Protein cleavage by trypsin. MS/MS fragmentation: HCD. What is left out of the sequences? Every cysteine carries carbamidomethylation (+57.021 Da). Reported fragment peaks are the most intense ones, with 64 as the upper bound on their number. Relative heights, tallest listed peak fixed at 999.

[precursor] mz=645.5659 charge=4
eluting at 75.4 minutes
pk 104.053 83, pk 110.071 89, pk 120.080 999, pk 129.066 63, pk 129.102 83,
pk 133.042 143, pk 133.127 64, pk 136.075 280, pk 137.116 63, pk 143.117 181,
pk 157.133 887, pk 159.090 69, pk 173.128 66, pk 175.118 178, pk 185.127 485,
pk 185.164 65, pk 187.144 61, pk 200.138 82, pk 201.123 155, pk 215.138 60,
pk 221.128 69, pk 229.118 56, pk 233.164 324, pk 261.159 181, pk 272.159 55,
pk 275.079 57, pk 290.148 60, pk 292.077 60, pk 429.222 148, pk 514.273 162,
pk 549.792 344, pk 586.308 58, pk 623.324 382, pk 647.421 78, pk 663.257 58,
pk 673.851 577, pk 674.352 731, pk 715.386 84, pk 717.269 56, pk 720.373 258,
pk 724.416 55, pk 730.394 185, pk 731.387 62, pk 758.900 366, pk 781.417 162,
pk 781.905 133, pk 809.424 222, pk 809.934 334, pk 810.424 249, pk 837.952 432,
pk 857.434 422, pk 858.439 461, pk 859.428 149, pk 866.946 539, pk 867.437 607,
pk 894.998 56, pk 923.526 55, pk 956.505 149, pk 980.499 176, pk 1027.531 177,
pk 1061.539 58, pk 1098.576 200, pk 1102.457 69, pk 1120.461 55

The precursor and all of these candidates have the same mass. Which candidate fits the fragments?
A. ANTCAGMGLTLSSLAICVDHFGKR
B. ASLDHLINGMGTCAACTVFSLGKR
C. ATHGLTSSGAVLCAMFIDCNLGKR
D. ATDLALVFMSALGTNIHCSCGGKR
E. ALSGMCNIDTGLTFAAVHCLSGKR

E, that is, ALSGMCNIDTGLTFAAVHCLSGKR. Matched b and y ions: 1 for A, 2 for B, 2 for C, 1 for D and 19 for E.

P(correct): 99%
Identified fragments:
  175.118 y1
  720.373 y6
  857.434 y7
  429.222 y7^2
  956.505 y8
  1027.531 y9
  514.273 y9^2
  1098.576 y10
  549.792 y10^2
  623.324 y11^2
  673.851 y12^2
  730.394 y13^2
  758.900 y14^2
  809.424 y15^2
  866.946 y16^2
  980.499 y18^2
  185.127 b2
  272.159 b3
  1120.461 b11
  717.269 b7-NH3
  1102.457 b11-H2O
  157.133 a2
  173.128 int(LS-CO)
  187.144 int(LT-CO)
  201.123 int(LS)
  215.138 int(LT)
  229.118 int(ID)
  275.079 int(CN)
  290.148 int(FAA)
  292.077 int(MC)
  104.053 immonium M
  110.071 immonium H
  120.080 immonium F
  133.042 immonium C(cam)
  674.352 y12^2 M+1
  858.439 y7 M+1